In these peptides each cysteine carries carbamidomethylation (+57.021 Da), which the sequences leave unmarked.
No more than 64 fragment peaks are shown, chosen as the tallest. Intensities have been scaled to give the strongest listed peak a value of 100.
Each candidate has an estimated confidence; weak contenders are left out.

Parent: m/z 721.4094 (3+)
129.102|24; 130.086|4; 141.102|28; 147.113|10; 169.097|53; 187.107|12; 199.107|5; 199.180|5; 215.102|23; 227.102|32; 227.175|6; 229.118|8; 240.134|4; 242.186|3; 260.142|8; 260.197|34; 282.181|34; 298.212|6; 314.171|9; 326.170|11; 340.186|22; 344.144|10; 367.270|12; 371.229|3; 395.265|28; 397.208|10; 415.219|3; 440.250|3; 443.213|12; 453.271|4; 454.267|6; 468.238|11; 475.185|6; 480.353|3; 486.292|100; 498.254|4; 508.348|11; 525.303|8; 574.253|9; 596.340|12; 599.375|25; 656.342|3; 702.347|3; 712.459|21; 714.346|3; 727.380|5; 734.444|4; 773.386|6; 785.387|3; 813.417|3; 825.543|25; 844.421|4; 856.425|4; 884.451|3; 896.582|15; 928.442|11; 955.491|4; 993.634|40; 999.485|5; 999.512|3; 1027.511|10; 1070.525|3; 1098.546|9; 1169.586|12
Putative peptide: VDVEMKPEVAAPALIIPEIK
P(correct): 99%
Mods: none
Elemental formula: C99H168N22O29S
Monoisotopic mass: 2161.2068 Da
Precursor mass error: -0.2 ppm
Matched intensity: 87%
Backbone bonds with an ion: 16 of 19
Order taken from the database: V1-D2, P7-E8, P17-E18
Annotated peaks: y1 +K at 147.113, y2 +I at 260.197, y4 +PE at 486.292, y5 +I at 599.375, y6 +I at 712.459, y7 +L at 825.543, y8 +A at 896.582, y9 +P at 993.634, b2 +VD at 215.102, b3 +V at 314.171, b4 +E at 443.213, b5 +M at 574.253, b6 +K at 702.347, b8 +PE at 928.442, b9 +V at 1027.511, b10 +A at 1098.546, b11 +A at 1169.586, y1-H2O at 129.102, y1-NH3 at 130.086, y2-H2O at 242.186, y3-H2O at 371.229, a2 at 187.107, a4 at 415.219, a9 at 999.512, int. AP-CO at 141.102, int. AP at 169.097, int. PE-CO at 199.107, int. LI-CO at 199.180, int. PE at 227.102, int. LI at 227.175, int. VE at 229.118, int. AAP at 240.134, int. MK at 260.142, int. PAL at 282.181, int. ALI at 298.212, int. PEV at 326.170, int. IPE at 340.186, int. DVE at 344.144, int. PALI at 395.265, int. PEVA at 397.208, int. IIPE at 453.271, int. KPEV at 454.267, int. DVEM at 475.185, int. PALII at 508.348

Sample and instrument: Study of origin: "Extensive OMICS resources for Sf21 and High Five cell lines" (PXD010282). Species in the dataset: Spodoptera frugiperda and Trichoplusia ni. Experimental condition: strain: Sf21; material: cells; extract: tryptic peptides, high pH reversed-phase prefractionated; method: MaxQuant Andromeda peak list, HCD FTMS. Digested with trypsin. The software merged each recognised isotope cluster into one peak at charge 1.